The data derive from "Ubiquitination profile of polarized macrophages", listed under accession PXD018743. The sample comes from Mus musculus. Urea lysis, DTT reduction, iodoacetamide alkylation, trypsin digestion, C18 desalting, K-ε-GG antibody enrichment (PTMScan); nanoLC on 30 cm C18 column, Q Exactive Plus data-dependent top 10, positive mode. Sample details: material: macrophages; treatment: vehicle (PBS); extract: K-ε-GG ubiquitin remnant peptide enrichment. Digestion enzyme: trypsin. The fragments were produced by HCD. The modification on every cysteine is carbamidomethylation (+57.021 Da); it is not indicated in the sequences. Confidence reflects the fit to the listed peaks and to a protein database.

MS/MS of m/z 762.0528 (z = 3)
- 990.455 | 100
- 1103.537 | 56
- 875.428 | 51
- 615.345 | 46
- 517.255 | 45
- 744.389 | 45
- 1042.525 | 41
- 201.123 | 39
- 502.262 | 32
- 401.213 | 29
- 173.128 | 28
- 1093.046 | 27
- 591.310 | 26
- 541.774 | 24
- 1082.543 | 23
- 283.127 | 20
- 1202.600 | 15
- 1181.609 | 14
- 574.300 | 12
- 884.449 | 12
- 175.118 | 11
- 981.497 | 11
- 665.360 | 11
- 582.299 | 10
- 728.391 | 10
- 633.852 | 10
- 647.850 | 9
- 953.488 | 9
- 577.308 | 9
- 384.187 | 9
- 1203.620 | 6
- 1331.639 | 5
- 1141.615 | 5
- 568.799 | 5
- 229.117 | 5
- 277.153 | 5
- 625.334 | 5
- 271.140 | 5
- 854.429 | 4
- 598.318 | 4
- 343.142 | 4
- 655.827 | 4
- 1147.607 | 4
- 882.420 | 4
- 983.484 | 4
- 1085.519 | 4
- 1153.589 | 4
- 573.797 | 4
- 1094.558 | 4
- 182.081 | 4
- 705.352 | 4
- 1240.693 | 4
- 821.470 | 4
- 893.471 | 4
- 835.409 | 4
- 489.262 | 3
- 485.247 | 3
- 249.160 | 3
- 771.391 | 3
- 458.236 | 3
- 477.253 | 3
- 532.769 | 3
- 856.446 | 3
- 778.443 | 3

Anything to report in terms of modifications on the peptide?
Yes, this peptide has a diglycine remnant of ubiquitin on K7.

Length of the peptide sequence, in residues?
The peptide has 18 residues.

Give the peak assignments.
m/z 173.128: a2
m/z 175.118: y1
m/z 201.123: b2
m/z 229.117: EV internal
m/z 343.142: b3-H2O
m/z 384.187: y3-NH3
m/z 401.213: y3
m/z 477.253: b7^2+
m/z 489.262: a4
m/z 502.262: y4
m/z 517.255: b4
m/z 532.769: b8-H2O^2+
m/z 541.774: b8^2+
m/z 582.299: b9-H2O^2+
m/z 591.310: b9^2+
m/z 598.318: y5-NH3
m/z 615.345: y5
m/z 647.850: b10^2+
m/z 665.360: PPK[+114.0429]EV internal
m/z 744.389: y6
m/z 778.443: PPK[+114.0429]EVI internal
m/z 835.409: b13^2+
m/z 875.428: y7
m/z 884.449: y14^2+
m/z 953.488: b7
m/z 990.455: y8
m/z 1042.525: y16^2+
m/z 1082.543: b8
m/z 1085.519: y9-H2O
m/z 1093.046: y17^2+
m/z 1103.537: y9
m/z 1181.609: b9
m/z 1202.600: y10
m/z 1331.639: y11

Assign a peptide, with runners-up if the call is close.
VTCRPPK[+114.0429]EVIDMELTPER, 99%

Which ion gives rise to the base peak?
m/z 990.455: y8, the last 8 residues (DMELTPER), charge 1+.

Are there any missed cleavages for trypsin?
Missed sites: 0.

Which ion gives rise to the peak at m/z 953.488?
Ion: b7. m/z: 953.488. Corresponds to the first 7 residues (VTCRPPK), charge 1+.